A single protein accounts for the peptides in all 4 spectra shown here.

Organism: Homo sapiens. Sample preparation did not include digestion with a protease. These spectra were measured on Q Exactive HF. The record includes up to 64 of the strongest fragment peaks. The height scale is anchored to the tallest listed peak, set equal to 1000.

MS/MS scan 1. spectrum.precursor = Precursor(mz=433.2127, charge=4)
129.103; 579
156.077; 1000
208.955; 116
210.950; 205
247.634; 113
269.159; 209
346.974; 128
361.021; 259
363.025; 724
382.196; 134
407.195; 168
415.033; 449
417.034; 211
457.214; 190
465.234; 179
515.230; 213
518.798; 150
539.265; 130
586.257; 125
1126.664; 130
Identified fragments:
156.077  y1 +H
269.159  y2 +I
515.230  y4 +DM
382.196  y10+++
539.265  y14+++
457.214  b4
586.257  b5 +E
465.234  b8++ +SKK
Possible identities: {"NARDESKKTANDMIH": "secure"}

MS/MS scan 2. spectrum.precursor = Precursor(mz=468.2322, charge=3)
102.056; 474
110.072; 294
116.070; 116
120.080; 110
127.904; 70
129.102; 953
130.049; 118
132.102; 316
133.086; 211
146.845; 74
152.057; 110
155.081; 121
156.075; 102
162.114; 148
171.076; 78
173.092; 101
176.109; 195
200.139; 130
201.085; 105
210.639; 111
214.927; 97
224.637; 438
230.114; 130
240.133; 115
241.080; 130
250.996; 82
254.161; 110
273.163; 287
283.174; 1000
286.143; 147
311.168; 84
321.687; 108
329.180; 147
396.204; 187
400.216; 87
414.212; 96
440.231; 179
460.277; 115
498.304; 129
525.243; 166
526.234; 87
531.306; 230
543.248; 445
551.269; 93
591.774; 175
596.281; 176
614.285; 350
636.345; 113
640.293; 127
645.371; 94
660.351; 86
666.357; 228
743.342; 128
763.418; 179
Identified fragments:
132.102  y1 +L
460.277  y4 +KEA
531.306  y5 +A
660.351  y6 +E
286.143  b2 +ER
414.212  b3 +Q
543.248  b4 +E
614.285  b5 +A
743.342  b6 +E
321.687  y6-H2O++
396.204  b3-H2O
525.243  b4-H2O
526.234  b4-NH3
596.281  b5-H2O
591.774  b10-H2O++
102.056  a1
311.168  int EAK-H2O
329.180  int EAK
400.216  int AKEA
Possible identities: {"ERQEAEEAKEAL": "secure"}

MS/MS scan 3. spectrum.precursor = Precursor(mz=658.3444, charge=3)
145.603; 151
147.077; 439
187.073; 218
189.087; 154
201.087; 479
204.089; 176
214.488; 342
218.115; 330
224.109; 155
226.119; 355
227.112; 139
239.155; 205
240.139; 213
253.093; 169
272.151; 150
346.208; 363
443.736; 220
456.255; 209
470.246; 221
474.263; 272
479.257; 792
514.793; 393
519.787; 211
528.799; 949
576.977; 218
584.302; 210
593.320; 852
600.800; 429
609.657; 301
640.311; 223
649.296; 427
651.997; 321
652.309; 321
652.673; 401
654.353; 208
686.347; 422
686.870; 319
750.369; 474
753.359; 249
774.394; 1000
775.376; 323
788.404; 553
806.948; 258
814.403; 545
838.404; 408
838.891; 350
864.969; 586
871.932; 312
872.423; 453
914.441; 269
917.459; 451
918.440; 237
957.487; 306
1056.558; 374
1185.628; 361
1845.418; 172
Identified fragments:
147.077  y1 +Q
218.115  y2 +A
346.208  y3 +K
474.263  y4 +Q
788.404  y6 +WQ
917.459  y7 +E
652.309  y11++
443.736  b7++
957.487  b8 +A
479.257  b8++
1056.558  b9 +V
528.799  b9++
1185.628  b10 +E
593.320  b10++
686.347  b11++ +W
750.369  b12++ +Q
814.403  b13++ +Q
201.087  y2-NH3
456.255  y4-H2O
470.246  b8-H2O++
519.787  b9-H2O++
584.302  b10-H2O++
652.673  p-NH3+++
Possible identities: {"RQKKESEAVEWQQKAQ": "secure"}

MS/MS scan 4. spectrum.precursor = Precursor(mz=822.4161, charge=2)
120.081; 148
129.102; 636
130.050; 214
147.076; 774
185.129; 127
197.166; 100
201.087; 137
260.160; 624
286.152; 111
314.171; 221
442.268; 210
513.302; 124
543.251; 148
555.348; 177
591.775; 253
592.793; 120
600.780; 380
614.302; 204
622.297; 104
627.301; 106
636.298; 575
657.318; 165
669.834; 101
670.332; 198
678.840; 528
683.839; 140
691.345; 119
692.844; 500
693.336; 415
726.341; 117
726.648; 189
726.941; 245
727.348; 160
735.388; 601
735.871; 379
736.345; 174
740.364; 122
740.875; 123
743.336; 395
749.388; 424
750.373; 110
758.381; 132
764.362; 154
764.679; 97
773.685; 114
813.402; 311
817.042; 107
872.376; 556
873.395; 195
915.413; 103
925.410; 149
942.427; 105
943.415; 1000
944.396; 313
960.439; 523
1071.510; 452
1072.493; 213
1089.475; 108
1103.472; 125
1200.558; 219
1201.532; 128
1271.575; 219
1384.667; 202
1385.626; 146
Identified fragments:
147.076  y1 +Q
260.160  y2 +L
286.152  b2 +ER
543.251  b4 +QE
614.302  b5 +A
743.336  b6 +E
872.376  b7 +E
943.415  b8 +A
1071.510  b9 +K
1200.558  b10 +E
600.780  b10++
1271.575  b11 +A
636.298  b11++
1384.667  b12 +L
692.844  b12++
749.388  b13++ +L
130.050  y1-NH3
925.410  b8-H2O
591.775  b10-H2O++
627.301  b11-H2O++
683.839  b12-H2O++
740.364  b13-H2O++
740.875  b13-NH3++
915.413  a8
813.402  p-H2O++
185.129  int AL
201.087  int EA
314.171  int EAL
442.268  int KEAL
693.336  b12++ isotope
Possible identities: {"ERQEAEEAKEALLQ": "secure"}

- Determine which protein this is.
  Moesin (MSN, P26038).

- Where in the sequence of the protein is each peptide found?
  ERQEAEEAKEAL (392-403), ERQEAEEAKEALLQ (392-405), RQKKESEAVEWQQKAQ (435-450), NARDESKKTANDMIH (531-545).

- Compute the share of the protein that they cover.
  8% (45 of 577 residues).